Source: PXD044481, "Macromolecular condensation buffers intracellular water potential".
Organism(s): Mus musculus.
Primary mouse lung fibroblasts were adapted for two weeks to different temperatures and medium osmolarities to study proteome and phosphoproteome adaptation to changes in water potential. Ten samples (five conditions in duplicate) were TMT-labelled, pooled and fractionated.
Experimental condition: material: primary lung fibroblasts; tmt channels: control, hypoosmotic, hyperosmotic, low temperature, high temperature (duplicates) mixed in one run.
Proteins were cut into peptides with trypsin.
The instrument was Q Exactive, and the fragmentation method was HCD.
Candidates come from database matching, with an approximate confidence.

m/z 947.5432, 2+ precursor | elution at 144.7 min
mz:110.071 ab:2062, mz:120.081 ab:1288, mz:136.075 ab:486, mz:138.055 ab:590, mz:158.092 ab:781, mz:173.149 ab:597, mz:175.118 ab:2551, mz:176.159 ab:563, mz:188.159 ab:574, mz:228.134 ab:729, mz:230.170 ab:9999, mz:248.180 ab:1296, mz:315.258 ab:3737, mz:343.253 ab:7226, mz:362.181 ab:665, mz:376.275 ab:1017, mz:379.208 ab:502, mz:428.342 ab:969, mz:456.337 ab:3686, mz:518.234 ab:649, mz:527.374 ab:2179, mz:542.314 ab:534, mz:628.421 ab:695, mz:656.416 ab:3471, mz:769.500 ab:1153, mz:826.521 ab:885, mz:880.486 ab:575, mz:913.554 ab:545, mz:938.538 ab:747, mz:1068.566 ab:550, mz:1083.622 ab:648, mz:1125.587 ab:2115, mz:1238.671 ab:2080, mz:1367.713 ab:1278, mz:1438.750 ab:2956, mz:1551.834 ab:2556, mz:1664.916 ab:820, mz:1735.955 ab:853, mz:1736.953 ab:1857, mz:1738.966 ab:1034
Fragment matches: intact tag 230.170, b1+ 343.253, a1+ 315.258, b2+ 456.337, b4+ 656.416, y14+ 1438.750, y15+ 1551.834, y1+ 175.118, b3+ 527.374, y11+ 1125.587, y12+ 1238.671, imm(F) 120.081, y13+ 1367.713, b5+ 769.500, a2+ 428.342, b6+ 826.521, y1-NH3+ 158.092, p-H2O++ 938.538, a4+ 628.421, y3-NH3+ 362.181, b9-H2O+ 1083.622, y8+ 880.486, y10+ 1068.566, b7+ 913.554, y3+ 379.208
Best candidate: [+229.1629]-LIAELGSTSITSLGFR - 99%
Molecular formula: C82[13C]4H145N20[15N]O26 | Calculated monoisotopic mass: 1893.0774 Da | Bonds covered: 10 of 15 | Protein match: Protein FAM3C (Fam3c, Q91VU0) | Protein's organism: Mus musculus | Precursor neutral mass: 1893.072 Da | Order not shown by the fragments: S9-L13, G14-F15